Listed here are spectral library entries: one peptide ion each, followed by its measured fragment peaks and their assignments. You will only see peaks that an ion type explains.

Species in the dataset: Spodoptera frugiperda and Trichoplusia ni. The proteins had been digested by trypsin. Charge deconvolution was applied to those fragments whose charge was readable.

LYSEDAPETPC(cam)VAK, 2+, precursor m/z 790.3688
129.102; 28% "y1-H2O"
130.086; 14% "y1-NH3"
136.076; 92% "immonium Y"
147.113; 30% "y1"
189.087; 9% "internal-SE-CO"
217.082; 18% "internal-SE"
218.150; 10% "y2"
227.102; 7% "internal-PE"
249.159; 79% "a2"
251.100; 10% "internal-YS"
258.090; 13% "internal-PC(cam)"
277.154; 28% "b2"
317.217; 8% "y3"
328.151; 15% "internal-PET"
332.108; 30% "internal-SED"
346.176; 7% "b3-H2O"
357.159; 20% "internal-PC(cam)V"
364.185; 8% "b3"
403.143; 9% "internal-SEDA"
428.196; 15% "internal-PC(cam)VA"
574.301; 79% "y5"
675.347; 20% "y6"
883.431; 7% "y8-H2O"
901.443; 100% "y8"
972.481; 20% "y9"
1087.507; 13% "y10"
1303.578; 21% "y12"
Match probability: 99%

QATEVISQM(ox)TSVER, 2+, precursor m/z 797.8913
172.108; 29% "a2"
175.119; 34% "y1"
182.092; 26% "b2-H2O"
183.077; 14% "b2-NH3"
200.103; 33% "b2"
213.087; 13% "internal-TE-H2O"
231.097; 32% "internal-TE"
283.140; 15% "b3-H2O"
284.124; 27% "b3-NH3"
301.151; 11% "b3"
304.161; 12% "y2"
330.166; 18% "internal-TEV"
412.183; 25% "b4-H2O"
413.166; 36% "b4-NH3"
430.193; 13% "b4"
490.263; 14% "y4"
511.251; 18% "b5-H2O"
512.237; 16% "b5-NH3"
591.309; 15% "y5"
674.346; 12% "y6-CH4SO"
738.345; 14% "y6"
802.404; 18% "y7-CH4SO"
866.400; 14% "y7"
889.437; 100% "y8-CH4SO"
953.435; 70% "y8"
1002.521; 91% "y9-CH4SO"
1066.519; 55% "y9"
1101.590; 33% "y10-CH4SO"
1165.587; 18% "y10"
1230.633; 20% "y11-CH4SO"
1331.679; 36% "y12-CH4SO"
1395.676; 15% "y12"
Match probability: 99%

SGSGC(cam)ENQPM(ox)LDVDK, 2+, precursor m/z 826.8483
129.102; 23% "y1-H2O"
130.086; 13% "y1-NH3"
133.043; 22% "immonium C(cam)"
145.061; 21% "b2"
147.113; 27% "y1"
214.082; 11% "b3-H2O"
218.059; 14% "internal-GC(cam)"
232.093; 9% "b3"
245.094; 15% "internal-PM(ox)"
262.140; 51% "y2"
271.104; 18% "b4-H2O"
290.080; 15% "internal-C(cam)E"
305.091; 9% "internal-SGC(cam)"
358.179; 9% "internal-PM(ox)L"
361.208; 29% "y3"
473.207; 27% "internal-PM(ox)LD"
476.235; 40% "y4"
572.273; 9% "internal-PM(ox)LDV"
589.319; 25% "y5"
687.303; 16% "internal-PM(ox)LDVD"
769.409; 96% "y7-CH4SO"
803.264; 9% "b8-NH3"
820.287; 9% "b8"
833.406; 100% "y7"
944.440; 13% "y8-NH3"
1011.507; 16% "y9-CH4SO"
1075.508; 16% "y9"
1140.555; 10% "y10-CH4SO"
1204.549; 9% "y10"
Match probability: 99%

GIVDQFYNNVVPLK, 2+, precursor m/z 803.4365
120.081; 42% "immonium F"
129.102; 25% "y1-H2O"
130.086; 19% "y1-NH3"
136.076; 31% "immonium Y"
143.118; 51% "a2"
147.113; 46% "y1"
171.113; 38% "b2"
183.149; 27% "internal-PL-CO"
211.144; 23% "internal-PL"
244.093; 12% "internal-DQ"
260.197; 17% "y2"
270.180; 12% "b3"
357.249; 100% "y3"
456.318; 19% "y4"
946.539; 15% "y8"
1093.603; 11% "y9"
Match probability: 99%